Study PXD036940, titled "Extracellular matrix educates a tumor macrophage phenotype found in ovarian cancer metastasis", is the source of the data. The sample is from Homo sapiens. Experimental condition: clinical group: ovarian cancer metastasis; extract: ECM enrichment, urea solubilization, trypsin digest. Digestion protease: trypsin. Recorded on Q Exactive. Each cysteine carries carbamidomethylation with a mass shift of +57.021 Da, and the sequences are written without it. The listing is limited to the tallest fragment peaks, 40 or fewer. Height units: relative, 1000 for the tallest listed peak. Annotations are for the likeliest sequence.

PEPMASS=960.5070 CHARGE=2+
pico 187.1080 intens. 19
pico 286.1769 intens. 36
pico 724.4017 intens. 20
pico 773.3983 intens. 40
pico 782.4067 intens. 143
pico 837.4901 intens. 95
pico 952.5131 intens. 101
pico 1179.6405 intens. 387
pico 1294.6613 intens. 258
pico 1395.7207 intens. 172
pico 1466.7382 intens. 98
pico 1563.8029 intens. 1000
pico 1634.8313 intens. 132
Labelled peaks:
m/z 724.4017: y6
m/z 837.4901: y7 +L
m/z 952.5131: y8 +N[+0.9840]
m/z 1179.6405: y11 +GGL
m/z 1294.6613: y12 +D
m/z 1395.7207: y13 +T
m/z 1466.7382: y14 +A
m/z 1563.8029: y15 +P
m/z 782.4067: y15++
m/z 1634.8313: y16 +A
m/z 187.1080: b2 +SV
m/z 286.1769: b3 +V
m/z 773.3983: y15-H2O++
Call: SVVAPATDGGLN[+0.9840]LTSTFLR
Estimated confidence: 0.98
Alternative assignments: none close
Calculated monoisotopic mass: 1919.0000 Da
Error: -0.3 ppm
Intensity explained: 100%
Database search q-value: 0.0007
Protein: Prostaglandin-H2 D-isomerase (PTGDS, P41222)
Location: 67-85
Observed mass: 1918.999 Da